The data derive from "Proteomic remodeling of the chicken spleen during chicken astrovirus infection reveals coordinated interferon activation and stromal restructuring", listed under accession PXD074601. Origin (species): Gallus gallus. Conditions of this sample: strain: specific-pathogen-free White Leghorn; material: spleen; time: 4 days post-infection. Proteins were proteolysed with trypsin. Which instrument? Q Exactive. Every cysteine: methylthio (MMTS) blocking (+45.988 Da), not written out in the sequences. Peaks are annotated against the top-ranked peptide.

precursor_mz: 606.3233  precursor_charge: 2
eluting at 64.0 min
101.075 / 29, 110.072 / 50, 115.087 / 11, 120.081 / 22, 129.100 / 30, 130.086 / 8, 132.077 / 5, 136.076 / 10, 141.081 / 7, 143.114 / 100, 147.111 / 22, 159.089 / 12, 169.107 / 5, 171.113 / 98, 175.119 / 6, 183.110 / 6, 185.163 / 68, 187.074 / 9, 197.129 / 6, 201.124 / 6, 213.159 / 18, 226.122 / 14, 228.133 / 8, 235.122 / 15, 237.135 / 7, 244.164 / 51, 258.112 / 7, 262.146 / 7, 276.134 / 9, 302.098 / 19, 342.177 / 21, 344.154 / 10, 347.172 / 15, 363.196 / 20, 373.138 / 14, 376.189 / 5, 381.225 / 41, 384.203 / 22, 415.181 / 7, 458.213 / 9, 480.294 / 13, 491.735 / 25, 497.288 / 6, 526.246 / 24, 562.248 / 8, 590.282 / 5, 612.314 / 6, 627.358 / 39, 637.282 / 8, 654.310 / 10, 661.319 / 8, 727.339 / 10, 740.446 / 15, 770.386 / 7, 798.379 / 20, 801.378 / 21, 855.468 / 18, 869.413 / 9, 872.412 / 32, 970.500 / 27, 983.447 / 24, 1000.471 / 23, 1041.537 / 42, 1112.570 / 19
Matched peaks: 171.113 [b2] | 244.164 [y2] | 110.072 [Imm-H] | 1041.537 [y9] | 381.225 [y3] | 627.358 [y5] | 970.500 [y8] | 120.081 [Imm-F] | 384.203 [FVH internal] | 147.111 [y1] | 302.098 [ADD internal] | 1112.570 [y10] | 855.468 [y7] | 740.446 [y6] | 373.138 [AADD internal] | 480.294 [y4] | 130.086 [y1-17] | 415.181 [ADDI internal] | 497.288 [IFVH internal] | 376.189 [DIF internal]
First choice: VAADDIFVHPK - 99%
Error: -2.1 ppm
Share of listed intensity explained: 43%
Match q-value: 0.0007
Protein match: Chymotrypsin like elastase 3B (CELA3B, A0A8V0YWP8)
Protein positions: 150-160
Protein's organism: Gallus gallus
Observed mass: 1210.632 Da